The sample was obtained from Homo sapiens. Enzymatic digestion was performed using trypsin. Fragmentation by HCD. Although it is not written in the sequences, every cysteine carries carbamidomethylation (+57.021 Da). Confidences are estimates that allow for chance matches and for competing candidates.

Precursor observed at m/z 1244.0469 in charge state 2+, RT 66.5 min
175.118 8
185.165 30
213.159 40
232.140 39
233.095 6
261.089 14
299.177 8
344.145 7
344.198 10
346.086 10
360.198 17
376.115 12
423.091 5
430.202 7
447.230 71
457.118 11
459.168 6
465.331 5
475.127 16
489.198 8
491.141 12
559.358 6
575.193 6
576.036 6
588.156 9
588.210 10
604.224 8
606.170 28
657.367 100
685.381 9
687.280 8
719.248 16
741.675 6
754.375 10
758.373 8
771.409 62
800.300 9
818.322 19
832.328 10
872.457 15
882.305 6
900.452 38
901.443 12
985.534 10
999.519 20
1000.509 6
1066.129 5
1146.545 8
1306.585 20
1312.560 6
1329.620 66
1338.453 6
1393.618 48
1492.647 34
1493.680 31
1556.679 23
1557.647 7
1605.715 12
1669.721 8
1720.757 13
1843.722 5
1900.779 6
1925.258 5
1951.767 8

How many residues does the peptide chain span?
It has 21 residues.

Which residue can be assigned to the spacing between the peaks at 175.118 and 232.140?
The residue matching the gap of 57.022 is glycine (G), residue mass 57.021.

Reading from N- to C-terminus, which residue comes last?
Arginine (R).

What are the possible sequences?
{"VLMEDDDLYSCM(+15.99)VENPISQGR": "99%"}

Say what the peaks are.
175.118 = y1 +R; 232.140 = y2 +G; 360.198 = y3 +Q; 447.230 = y4 +S; 657.367 = y6 +PI; 771.409 = y7 +N; 900.452 = y8 +E; 999.519 = y9 +V; 1146.545 = y10 +M(+15.99); 1306.585 = y11 +C; 1393.618 = y12 +S; 1556.679 = y13 +Y; 213.159 = b2 +VL; 344.198 = b3 +M; 818.322 = b7; 430.202 = y4-NH3; 754.375 = y7-NH3; 1329.620 = y12-CH4SO; 185.165 = a2; 233.095 = int. ME-CO; 261.089 = int. ME; 344.145 = int. DDL; 346.086 = int. DDD; 376.115 = int. MED; 459.168 = int. DDDL; 475.127 = int. EDDD; 489.198 = int. LMED; 491.141 = int. MEDD

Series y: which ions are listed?
y1, y2, y3, y4, y6, y7, y8, y9, y10, y11, y12 and y13.

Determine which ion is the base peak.
The identity of the m/z 657.367 peak is y6: the last 6 residues (PISQGR), charge 1+.